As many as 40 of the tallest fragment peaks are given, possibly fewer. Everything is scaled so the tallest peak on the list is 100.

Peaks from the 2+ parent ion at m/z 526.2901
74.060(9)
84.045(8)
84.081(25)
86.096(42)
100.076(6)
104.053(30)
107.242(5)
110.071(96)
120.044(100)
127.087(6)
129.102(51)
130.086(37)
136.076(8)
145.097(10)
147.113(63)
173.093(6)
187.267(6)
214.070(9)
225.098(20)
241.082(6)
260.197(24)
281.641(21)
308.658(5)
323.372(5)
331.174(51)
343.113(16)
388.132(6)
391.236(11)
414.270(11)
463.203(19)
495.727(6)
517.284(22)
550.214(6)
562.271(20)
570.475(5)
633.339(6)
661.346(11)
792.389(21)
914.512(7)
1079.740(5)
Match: HSTHVVMLK
Confidence: 99%
PTMs: none
Intensity explained: 70%
Backbone bonds with an ion: 7 of 8
Source protein: Probable iron chelatin transport ATP-binding protein HP_0888 (HP_0888, O05732)
Position in protein: 206-214
Protein's organism: Helicobacter pylori
Fragment annotation:
74.06,Imm-T
84.08,Imm-K-NH3
86.10,Imm-L/I
104.05,Imm-M
110.07,Imm-H
129.10,y1-H2O
130.09,y1-NH3
147.11,y1
225.10,b2
260.20,y2
281.64,b5++
331.17,b6++
391.24,y3
463.20,b4
517.28,precursor-H2O++
562.27,b5
661.35,b6
792.39,b7
914.51,y8

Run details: The study profiles the whole proteomes of 7 Helicobacter pylori strains by LC-MS/MS. It searches the data against a non-redundant tryptic peptide database built from 52 sequenced H. pylori genomes, so that strains without a sequenced genome can also be analysed. Strains are clustered by proteome profile and compared with genome-based clustering, and phosphorylation sites are identified. Recorded for this sample: organism: Helicobacter pylori. Enzyme: trypsin.